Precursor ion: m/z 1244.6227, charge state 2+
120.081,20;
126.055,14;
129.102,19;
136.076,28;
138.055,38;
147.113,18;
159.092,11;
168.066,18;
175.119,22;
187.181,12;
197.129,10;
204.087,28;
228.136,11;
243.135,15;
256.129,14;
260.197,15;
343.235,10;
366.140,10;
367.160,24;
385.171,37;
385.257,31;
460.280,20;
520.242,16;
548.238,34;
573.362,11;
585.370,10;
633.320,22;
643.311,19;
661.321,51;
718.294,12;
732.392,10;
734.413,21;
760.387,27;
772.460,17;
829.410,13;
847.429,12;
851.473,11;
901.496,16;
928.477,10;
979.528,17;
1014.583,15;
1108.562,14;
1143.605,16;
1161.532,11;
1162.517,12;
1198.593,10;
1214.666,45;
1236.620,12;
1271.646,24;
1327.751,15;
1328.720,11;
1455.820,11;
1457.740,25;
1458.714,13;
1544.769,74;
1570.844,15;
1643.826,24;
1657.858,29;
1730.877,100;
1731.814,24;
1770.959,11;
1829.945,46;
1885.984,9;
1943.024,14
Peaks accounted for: 129.102 y1-H2O+, 147.113 y1+, 243.135 b2+, 260.197 y2+, 460.280 y4+, 573.362 y5+, 718.294 b7+, 772.460 y7+, 901.496 y8+, 1014.583 y9+, 1214.666 y11+, 1327.751 y12+, 1455.820 y13+, 1570.844 y14+, 1657.858 y15+, 1770.959 y16+, 1885.984 y17+
Peptide: LEGDSTDLSDQIAELQ[Deamidated]AQIAELK
Certainty: 98%
Modifications: deamidation on Q16 | Formula: C105H174N26O43 | Calculated mass: 2487.2228 Da | Intensity explained: 22% | Observed mass: 2487.231 Da

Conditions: Experimental condition: strain: H9c2. The digest was prepared with trypsin. Fragmentation was done with HCD.